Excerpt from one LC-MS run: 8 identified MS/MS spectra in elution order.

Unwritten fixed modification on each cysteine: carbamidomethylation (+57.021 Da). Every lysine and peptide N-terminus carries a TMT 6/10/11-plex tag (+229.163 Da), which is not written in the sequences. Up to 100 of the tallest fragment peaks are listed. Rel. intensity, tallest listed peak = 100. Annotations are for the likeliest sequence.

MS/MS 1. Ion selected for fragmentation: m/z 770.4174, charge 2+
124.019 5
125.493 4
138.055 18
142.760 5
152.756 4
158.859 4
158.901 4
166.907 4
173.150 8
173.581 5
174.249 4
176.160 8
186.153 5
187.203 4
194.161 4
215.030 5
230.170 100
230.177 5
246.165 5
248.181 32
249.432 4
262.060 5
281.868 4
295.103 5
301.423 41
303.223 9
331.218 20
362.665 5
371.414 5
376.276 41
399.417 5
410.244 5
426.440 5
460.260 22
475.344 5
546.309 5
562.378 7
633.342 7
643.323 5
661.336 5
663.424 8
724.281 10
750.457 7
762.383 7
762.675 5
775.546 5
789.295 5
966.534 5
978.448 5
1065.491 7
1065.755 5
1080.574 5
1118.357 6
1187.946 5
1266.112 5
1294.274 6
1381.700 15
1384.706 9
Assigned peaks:
| m/z | ion |
|---|---|
| 376.276 | y1 +K |
| 475.344 | y2 +V |
| 562.378 | y3 +S |
| 663.424 | y4 +T |
| 750.457 | y5 +S |
| 966.534 | y7 +SE |
| 1080.574 | y8 +N |
| 331.218 | b1 +T |
| 460.260 | b2 +E |
| 661.336 | b4 +NS |
| 1065.491 | b8 |
| 643.323 | b4-H2O |
| 303.223 | a1 |
| 546.309 | a3 |
| 633.342 | a4 |
| 230.170 | tag ion |
Putative peptide: TENSESTSVK (prob. 99%)
Monoisotopic mass: 1538.8194 Da; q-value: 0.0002; Source protein: Thymocyte nuclear protein 1 (Thyn1, Q91YJ3); Measured neutral mass: 1538.820 Da; Order not shown by the fragments: none

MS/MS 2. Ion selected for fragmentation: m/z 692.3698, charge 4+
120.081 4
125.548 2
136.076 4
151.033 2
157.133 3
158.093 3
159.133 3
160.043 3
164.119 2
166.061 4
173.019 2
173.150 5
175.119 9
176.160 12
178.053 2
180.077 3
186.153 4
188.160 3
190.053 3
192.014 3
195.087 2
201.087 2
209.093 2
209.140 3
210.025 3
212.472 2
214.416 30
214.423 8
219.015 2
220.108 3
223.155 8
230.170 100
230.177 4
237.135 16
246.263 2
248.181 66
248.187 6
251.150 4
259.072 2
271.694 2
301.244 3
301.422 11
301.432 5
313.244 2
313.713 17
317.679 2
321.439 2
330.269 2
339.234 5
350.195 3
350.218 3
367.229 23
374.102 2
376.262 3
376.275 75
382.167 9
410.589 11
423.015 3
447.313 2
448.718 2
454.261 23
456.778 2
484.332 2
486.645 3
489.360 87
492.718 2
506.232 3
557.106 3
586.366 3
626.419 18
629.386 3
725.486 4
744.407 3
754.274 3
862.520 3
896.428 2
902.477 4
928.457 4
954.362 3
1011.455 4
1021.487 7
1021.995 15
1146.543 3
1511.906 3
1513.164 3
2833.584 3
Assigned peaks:
| m/z | ion |
|---|---|
| 376.275 | y1 +K |
| 489.360 | y2 +L |
| 626.419 | y3 +H |
| 313.713 | y3²⁺ |
| 725.486 | y4 +V |
| 367.229 | b1 +H |
| 454.261 | b2 +S |
| 896.428 | b6 |
| 448.718 | b6²⁺ |
| 1011.455 | b7 +D |
| 506.232 | b7²⁺ |
| 928.457 | b13²⁺ |
| 1021.487 | b15²⁺ +AD |
| 317.679 | b4-H2O²⁺ |
| 339.234 | a1 |
| 350.218 | internal VHL |
| 629.386 | internal AKAE |
| 230.170 | tag ion |
| 1021.995 | b15²⁺ isotope |
Putative peptide: HSPTEDDESAKAEADVHLK (prob. 99%)
Monoisotopic mass: 2765.4440 Da; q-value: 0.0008; Source protein: Microtubule-associated protein 1B (Map1b, P14873); Measured neutral mass: 2765.450 Da; Order not shown by the fragments: P3-D6, E8-E13, A14-D15

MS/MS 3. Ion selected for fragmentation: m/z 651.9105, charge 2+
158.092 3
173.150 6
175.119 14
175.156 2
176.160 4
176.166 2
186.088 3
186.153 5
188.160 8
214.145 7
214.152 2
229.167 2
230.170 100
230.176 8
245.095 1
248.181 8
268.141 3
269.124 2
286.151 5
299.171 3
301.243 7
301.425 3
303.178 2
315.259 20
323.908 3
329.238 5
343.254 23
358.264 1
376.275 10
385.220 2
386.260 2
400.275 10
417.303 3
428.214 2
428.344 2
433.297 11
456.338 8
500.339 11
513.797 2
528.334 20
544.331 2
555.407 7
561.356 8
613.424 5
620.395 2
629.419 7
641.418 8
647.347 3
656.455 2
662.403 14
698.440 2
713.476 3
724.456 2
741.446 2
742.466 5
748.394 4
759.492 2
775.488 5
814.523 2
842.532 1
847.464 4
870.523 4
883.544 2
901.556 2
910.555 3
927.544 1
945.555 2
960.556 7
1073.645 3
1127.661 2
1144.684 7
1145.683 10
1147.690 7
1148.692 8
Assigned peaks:
| m/z | ion |
|---|---|
| 376.275 | y1 +K |
| 433.297 | y2 +G |
| 561.356 | y3 +Q |
| 662.403 | y4 +T |
| 775.488 | y5 +I |
| 343.254 | b1 +L |
| 400.275 | b2 +G |
| 528.334 | b3 +Q |
| 641.418 | b4 +I |
| 742.466 | b5 +T |
| 870.523 | b6 +Q |
| 927.544 | b7 +G |
| 358.264 | y1-H2O |
| 544.331 | y3-NH3 |
| 724.456 | b5-H2O |
| 315.259 | a1 |
| 500.339 | a3 |
| 613.424 | a4 |
| 842.532 | a6 |
| 299.171 | internal GQI |
| 230.170 | tag ion |
Putative peptide: LGQITQGK (prob. 99%)
Monoisotopic mass: 1301.8073 Da; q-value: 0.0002; Source protein: Protein PRRC2B (Prrc2b, Q7TPM1); Measured neutral mass: 1301.806 Da; Order not shown by the fragments: none

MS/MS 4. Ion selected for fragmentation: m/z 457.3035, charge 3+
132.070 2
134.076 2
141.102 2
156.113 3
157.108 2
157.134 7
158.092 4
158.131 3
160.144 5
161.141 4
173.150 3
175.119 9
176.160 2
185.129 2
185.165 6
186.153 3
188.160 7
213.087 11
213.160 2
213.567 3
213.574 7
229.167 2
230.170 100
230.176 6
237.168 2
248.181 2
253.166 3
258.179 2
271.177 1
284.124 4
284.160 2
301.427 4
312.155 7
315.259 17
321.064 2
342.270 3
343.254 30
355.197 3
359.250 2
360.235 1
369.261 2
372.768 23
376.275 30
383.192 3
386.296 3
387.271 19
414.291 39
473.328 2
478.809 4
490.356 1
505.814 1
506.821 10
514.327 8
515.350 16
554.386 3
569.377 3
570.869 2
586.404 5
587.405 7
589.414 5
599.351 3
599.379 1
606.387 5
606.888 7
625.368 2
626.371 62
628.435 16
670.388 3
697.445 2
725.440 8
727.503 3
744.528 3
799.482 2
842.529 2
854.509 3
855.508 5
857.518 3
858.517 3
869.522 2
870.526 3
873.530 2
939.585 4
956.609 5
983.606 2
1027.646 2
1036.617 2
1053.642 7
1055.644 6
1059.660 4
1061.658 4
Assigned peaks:
| m/z | ion |
|---|---|
| 376.275 | y1 +K |
| 744.528 | y4 +VLR |
| 372.768 | y4²⁺ |
| 956.609 | y6 +PD |
| 478.809 | y6²⁺ |
| 1027.646 | y7 +A |
| 514.327 | y7²⁺ |
| 343.254 | b1 +I |
| 414.291 | b2 +A |
| 626.371 | b4 +PD |
| 725.440 | b5 +V |
| 359.250 | y1-NH3 |
| 515.350 | y2-NH3 |
| 258.179 | y2-NH3²⁺ |
| 628.435 | y3-NH3 |
| 727.503 | y4-NH3 |
| 842.529 | y5-NH3 |
| 939.585 | y6-NH3 |
| 505.814 | y7-NH3²⁺ |
| 315.259 | a1 |
| 386.296 | a2 |
| 697.445 | a5 |
| 185.165 | internal VL-CO |
| 213.087 | internal PD |
| 213.160 | internal VL |
| 284.124 | internal APD |
| 312.155 | internal PDV |
| 369.261 | internal VLR |
| 383.192 | internal APDV |
| 230.170 | tag ion |
Putative peptide: IAPDVLRK (prob. 99%)
Monoisotopic mass: 1368.8859 Da; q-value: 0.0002; Measured neutral mass: 1368.889 Da; Order not shown by the fragments: P3-D4, L6-R7

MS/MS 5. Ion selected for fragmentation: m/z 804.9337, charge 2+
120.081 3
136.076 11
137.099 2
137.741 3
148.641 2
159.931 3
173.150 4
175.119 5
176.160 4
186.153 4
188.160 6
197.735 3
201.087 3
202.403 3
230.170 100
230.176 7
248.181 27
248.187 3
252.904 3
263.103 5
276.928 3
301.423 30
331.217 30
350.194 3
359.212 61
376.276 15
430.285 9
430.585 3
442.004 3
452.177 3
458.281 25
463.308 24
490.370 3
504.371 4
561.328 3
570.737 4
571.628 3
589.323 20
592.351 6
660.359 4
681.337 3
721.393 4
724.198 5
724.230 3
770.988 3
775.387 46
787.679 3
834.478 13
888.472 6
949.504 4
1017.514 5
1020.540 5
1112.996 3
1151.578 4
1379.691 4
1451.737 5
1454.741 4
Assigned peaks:
| m/z | ion |
|---|---|
| 376.276 | y1 +K |
| 463.308 | y2 +S |
| 592.351 | y3 +E |
| 721.393 | y4 +E |
| 834.478 | y5 +L |
| 949.504 | y6 +D |
| 1020.540 | y7 +A |
| 1151.578 | y8 +M |
| 359.212 | b1 +E |
| 458.281 | b2 +V |
| 589.323 | b3 +M |
| 660.359 | b4 +A |
| 775.387 | b5 +D |
| 888.472 | b6 +L |
| 1017.514 | b7 +E |
| 331.217 | a1 |
| 430.285 | a2 |
| 561.328 | a3 |
| 230.170 | tag ion |
Putative peptide: EVMADLEESK (prob. 99%)
Monoisotopic mass: 1607.8482 Da; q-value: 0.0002; Source protein: AMP deaminase 2 (Ampd2, Q9DBT5); Measured neutral mass: 1607.853 Da; Order not shown by the fragments: none

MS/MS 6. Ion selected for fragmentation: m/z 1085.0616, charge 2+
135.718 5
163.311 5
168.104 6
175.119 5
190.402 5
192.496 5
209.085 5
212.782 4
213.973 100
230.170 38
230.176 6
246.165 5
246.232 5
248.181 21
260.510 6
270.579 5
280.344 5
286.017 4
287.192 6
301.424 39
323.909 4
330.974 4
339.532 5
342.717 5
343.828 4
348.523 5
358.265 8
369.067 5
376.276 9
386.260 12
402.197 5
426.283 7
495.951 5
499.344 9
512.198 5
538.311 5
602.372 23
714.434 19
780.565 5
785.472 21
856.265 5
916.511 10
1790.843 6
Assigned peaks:
| m/z | ion |
|---|---|
| 376.276 | y1 +K |
| 602.372 | y3 +PE |
| 287.192 | b1 +G |
| 386.260 | b2 +V |
| 499.344 | b3 +L |
| 714.434 | b5 +SQ |
| 785.472 | b6 +A |
| 916.511 | b7 +M |
| 358.265 | a2 |
| 230.170 | tag ion |
Putative peptide: GVLSQAMVM[+15.9949]CASSPEK (prob. 95%)
Monoisotopic mass: 2168.1045 Da; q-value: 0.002; Source protein: Aminoacyl tRNA synthase complex-interacting multifunctional protein 1 (Aimp1, P31230); Measured neutral mass: 2168.109 Da; Order not shown by the fragments: S4-Q5, V8-S13, P14-E15

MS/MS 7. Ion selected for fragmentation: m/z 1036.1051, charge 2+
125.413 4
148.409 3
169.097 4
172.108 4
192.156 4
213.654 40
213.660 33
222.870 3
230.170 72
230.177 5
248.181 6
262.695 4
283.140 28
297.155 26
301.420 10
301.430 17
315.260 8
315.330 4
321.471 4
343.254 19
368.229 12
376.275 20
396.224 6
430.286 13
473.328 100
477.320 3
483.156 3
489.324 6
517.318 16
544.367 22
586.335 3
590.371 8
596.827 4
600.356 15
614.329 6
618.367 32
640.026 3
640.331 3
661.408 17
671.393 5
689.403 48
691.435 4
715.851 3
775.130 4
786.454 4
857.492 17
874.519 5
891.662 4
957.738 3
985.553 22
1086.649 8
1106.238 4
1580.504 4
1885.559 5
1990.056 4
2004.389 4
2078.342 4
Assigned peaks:
| m/z | ion |
|---|---|
| 376.275 | y1 +K |
| 473.328 | y2 +P |
| 544.367 | y3 +A |
| 691.435 | y4 +F |
| 1086.649 | y8 |
| 343.254 | b1 +L |
| 430.286 | b2 +S |
| 517.318 | b3 +S |
| 618.367 | b4 +T |
| 689.403 | b5 +A |
| 786.454 | b6 +P |
| 857.492 | b7 +A |
| 985.553 | b8 +Q |
| 600.356 | b4-H2O |
| 671.393 | b5-H2O |
| 315.260 | a1 |
| 489.324 | a3 |
| 590.371 | a4 |
| 661.408 | a5 |
| 169.097 | internal AP |
| 283.140 | internal QPG |
| 297.155 | internal PAQ |
| 396.224 | internal PGQL |
| 614.329 | internal PGQLFA |
| 230.170 | tag ion |
Putative peptide: LSSTAPAQPGQLFAPK (prob. 99%)
Monoisotopic mass: 2070.1879 Da; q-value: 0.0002; Source protein: Myotubularin-related protein 5 (Sbf1, Q6ZPE2); Measured neutral mass: 2070.196 Da; Order not shown by the fragments: P9-L12

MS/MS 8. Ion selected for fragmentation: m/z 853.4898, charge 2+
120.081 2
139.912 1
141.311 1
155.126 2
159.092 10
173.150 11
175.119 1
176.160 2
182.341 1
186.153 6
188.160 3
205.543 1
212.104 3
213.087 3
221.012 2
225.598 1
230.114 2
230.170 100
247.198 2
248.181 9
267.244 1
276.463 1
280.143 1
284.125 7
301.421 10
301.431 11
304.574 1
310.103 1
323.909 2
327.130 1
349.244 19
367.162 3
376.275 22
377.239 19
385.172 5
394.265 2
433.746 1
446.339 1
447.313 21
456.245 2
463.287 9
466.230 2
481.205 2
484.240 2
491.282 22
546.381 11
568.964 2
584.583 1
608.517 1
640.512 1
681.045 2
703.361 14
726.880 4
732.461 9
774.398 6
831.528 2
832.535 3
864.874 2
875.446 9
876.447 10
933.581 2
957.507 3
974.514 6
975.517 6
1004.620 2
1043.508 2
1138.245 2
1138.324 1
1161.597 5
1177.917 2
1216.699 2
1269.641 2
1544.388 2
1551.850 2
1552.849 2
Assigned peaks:
| m/z | ion |
|---|---|
| 376.275 | y1 +K |
| 447.313 | y2 +A |
| 546.381 | y3 +V |
| 732.461 | y4 +W |
| 831.528 | y5 +V |
| 377.239 | b1 +F |
| 491.282 | b2 +N |
| 703.361 | b4 +PD |
| 774.398 | b5 +A |
| 875.446 | b6 +T |
| 974.514 | b7 +V |
| 349.244 | a1 |
| 463.287 | a2 |
| 212.104 | internal NP |
| 213.087 | internal PD |
| 284.125 | internal PDA |
| 327.130 | internal NPD |
| 385.172 | internal PDAT |
| 484.240 | internal PDATV |
| 120.081 | imm F |
| 159.092 | imm W |
| 230.170 | tag ion |
| 876.447 | b6 isotope |
| 975.517 | b7 isotope |
Putative peptide: FNPDATVWVAK (prob. 99%)
Monoisotopic mass: 1704.9605 Da; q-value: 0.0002; Source protein: SH3 and multiple ankyrin repeat domains 2 (Shank2, D3Z5K8); Measured neutral mass: 1704.965 Da; Order not shown by the fragments: P3-D4

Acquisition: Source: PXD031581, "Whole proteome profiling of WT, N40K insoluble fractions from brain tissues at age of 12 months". Sample species: Mus musculus. Experimental condition: run type: fraction series; material: hippocampus; time: 12 months of age; extract: RIPA-insoluble fraction (8 M urea, 2% SDS); tmt mix: wild type and N40K transgenic; fraction: 25. The sample was digested using trypsin. Fragmentation by HCD; spectra measured on Q Exactive HF.